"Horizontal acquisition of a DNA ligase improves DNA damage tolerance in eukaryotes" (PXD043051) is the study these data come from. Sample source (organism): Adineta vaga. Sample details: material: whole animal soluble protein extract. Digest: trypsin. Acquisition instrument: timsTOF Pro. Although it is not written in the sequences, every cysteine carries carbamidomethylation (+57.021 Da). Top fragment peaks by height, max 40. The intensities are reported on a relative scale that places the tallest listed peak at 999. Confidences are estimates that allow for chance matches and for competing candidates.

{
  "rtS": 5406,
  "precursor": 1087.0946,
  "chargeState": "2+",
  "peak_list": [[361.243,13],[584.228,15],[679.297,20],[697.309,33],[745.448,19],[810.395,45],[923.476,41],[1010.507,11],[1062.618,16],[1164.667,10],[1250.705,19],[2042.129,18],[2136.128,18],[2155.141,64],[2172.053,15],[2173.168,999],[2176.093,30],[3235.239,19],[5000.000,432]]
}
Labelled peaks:
361.243  y3
745.448  y7
1062.618  y10
1250.705  y12
2042.129  y19
584.228  b5
697.309  b6
810.395  b7
923.476  b8
1010.507  b9
679.297  b6-H2O
2173.168  precursor
Best match: MHNNSLLLSTGFLGDVLTLK
Assignment confidence: 90%
Mods: none
Formula: C97H161N25O29S
Monoisotopic mass: 2172.1613 Da
Error: +6.2 ppm
Cleavages seen: 9 of 19
Neutral mass: 2172.175 Da
Order not shown by the fragments: H2-S5, G11-L13, G14-L17, T18-K20